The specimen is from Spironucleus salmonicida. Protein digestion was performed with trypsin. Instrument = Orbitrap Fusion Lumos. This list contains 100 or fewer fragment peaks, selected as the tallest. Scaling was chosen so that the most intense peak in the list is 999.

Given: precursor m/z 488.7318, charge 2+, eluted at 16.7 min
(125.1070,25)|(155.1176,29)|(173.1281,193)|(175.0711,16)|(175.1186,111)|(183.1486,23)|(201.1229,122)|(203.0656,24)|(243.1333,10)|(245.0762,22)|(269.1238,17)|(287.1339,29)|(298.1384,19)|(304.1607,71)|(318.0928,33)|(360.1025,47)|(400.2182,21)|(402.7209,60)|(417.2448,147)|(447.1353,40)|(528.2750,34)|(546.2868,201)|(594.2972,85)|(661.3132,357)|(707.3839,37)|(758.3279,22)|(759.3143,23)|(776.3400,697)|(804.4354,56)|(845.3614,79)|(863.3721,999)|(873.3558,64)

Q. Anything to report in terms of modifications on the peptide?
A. No modifications to list.

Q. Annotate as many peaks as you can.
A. y1 at 175.1186; y2 at 304.1607; y3 at 417.2448; y4 at 546.2868; y5 at 661.3132; y6 at 776.3400; y7 at 863.3721; b2 at 201.1229; y2-NH3 at 287.1339; y3-NH3 at 400.2182; y4-H2O at 528.2750; y6-H2O at 758.3279; y6-NH3 at 759.3143; y7-H2O at 845.3614; b3-H2O at 298.1384; a2 at 173.1281; int SD-CO at 175.0711; int SD at 203.0656; int EI at 243.1333; int DE at 245.0762; int SDD at 318.0928; int DDE at 360.1025; int SDDE at 447.1353

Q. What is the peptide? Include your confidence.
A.
* LSDDEIER | 99%

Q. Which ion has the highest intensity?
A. What appears at m/z 863.3721 is y7, namely the last 7 residues (SDDEIER), charge 1+.

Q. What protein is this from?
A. Cytosolic HSP70 (SS50377_14414, V6LYF2), residues 516 to 523; it is shared, with other genes numbering 3.

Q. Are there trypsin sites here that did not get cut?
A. Missed sites: 0.

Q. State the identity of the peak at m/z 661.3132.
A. m/z 661.3132 is labelled y5, which refers to the last 5 residues (DEIER), charge 1+.